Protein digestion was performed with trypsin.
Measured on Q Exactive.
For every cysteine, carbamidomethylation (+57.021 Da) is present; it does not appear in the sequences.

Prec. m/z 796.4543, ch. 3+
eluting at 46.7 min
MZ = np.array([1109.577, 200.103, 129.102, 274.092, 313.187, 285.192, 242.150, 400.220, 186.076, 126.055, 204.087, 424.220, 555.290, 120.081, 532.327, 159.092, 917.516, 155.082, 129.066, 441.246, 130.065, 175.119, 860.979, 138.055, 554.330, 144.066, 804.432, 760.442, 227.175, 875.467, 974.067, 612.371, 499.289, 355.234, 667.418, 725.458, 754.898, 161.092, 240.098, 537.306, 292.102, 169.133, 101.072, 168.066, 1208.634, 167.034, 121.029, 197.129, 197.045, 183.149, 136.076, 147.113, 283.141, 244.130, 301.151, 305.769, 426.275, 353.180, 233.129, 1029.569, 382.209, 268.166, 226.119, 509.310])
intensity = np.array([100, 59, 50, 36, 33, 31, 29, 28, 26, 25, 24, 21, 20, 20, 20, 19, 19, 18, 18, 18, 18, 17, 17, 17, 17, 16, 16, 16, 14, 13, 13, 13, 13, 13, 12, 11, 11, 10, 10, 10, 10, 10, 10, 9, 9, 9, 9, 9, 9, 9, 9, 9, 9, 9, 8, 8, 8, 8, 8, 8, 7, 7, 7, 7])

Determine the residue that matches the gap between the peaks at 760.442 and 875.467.
Subtraction gives 115.025, which matches the residue mass of aspartate (D) (115.027).

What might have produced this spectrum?
* AGALQLLLVGDKVPHDLDMLLR: high

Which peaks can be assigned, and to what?
101.072 a2 | 129.066 b2 | 169.133 internal-VP-CO | 175.119 y1 | 197.129 internal-VP | 200.103 b3 | 227.175 internal-LL | 242.150 internal-LQ | 244.130 internal-DK | 285.192 a4 | 301.151 internal-GDK | 313.187 b4 | 355.234 internal-LQL | 400.220 internal-VGDK | 424.220 b5-NH3 | 441.246 b5 | 532.327 y4 | 537.306 b6-NH3 | 554.330 b6 | 555.290 y9(2+) | 667.418 b7 | 754.898 y13(2+) | 760.442 y6 | 804.432 y14(2+) | 860.979 y15(2+) | 875.467 y7 | 917.516 y16(2+) | 974.067 y17(2+) | 1029.569 y18-NH3(2+) | 1109.577 y9

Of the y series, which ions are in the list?
y1, y4, y6, y7, y9, y13, y14, y15, y16 and y17.